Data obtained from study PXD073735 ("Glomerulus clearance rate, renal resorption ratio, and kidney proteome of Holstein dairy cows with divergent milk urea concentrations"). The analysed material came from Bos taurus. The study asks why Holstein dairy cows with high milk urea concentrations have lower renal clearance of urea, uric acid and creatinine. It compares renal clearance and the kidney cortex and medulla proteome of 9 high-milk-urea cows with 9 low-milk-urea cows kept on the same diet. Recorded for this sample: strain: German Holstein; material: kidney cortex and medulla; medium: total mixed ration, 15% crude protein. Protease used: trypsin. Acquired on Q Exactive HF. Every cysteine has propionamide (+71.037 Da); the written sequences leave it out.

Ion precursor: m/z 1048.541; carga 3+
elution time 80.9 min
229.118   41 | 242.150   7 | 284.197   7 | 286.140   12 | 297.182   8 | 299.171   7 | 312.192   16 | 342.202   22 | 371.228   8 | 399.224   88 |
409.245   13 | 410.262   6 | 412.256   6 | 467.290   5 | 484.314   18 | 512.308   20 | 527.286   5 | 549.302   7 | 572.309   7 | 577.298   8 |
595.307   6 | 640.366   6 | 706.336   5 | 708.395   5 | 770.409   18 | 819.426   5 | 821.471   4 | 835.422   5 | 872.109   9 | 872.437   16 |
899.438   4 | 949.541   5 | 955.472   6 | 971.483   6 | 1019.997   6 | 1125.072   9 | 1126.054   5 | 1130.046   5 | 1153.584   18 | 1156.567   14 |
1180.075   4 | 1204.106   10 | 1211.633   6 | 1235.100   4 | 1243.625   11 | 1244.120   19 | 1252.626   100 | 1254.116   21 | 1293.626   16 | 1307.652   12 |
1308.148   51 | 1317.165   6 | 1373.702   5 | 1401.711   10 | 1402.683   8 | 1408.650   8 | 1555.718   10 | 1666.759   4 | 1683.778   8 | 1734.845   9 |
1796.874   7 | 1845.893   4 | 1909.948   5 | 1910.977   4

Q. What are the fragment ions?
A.
- 409.25: y3
- 572.31: y4
- 770.41: y6
- 971.48: y8
- 1156.57: y10
- 1293.63: y11
- 1408.65: y12
- 1555.72: y13
- 1683.78: y14
- 1796.87: y15
- 1909.95: y16
- 955.47: y16(2+)
- 1020.00: y17(2+)
- 1125.07: y19(2+)
- 1153.58: y20(2+)
- 1204.11: y21(2+)
- 1252.63: y22(2+)
- 1401.71: y25(2+)
- 229.12: b2
- 342.20: b3
- 399.22: b4
- 512.31: b5
- 640.37: b6
- 1666.76: y14-NH3
- 1243.63: y22-H2O(2+)
- 1244.12: y22-NH3(2+)
- 1307.65: y23-H2O(2+)
- 1308.15: y23-NH3(2+)
- 371.23: a4
- 484.31: a5
- 242.15: internal IQ
- 284.20: internal LLG
- 299.17: internal GIQ
- 412.26: internal LGIQ
- 595.31: internal PTGPLE

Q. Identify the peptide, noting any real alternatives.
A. {"DLLGIQPTGPLELLQFDHGQSNPTYYVK": "firm, 99%"}

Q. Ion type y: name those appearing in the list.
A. y3, y4, y6, y8, y10, y11, y12, y13, y14, y15, y16, y17, y19, y20, y21, y22 and y25.

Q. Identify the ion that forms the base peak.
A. The peak at m/z 1252.626 is assigned to y22(2+), which represents the last 22 residues (PTGPLELLQFDHGQSNPTYYVK), charge 2+.

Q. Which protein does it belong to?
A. Acyl-CoA dehydrogenase family member 10 (LOC511425, A0AAA9TJ26), residues 342 to 369.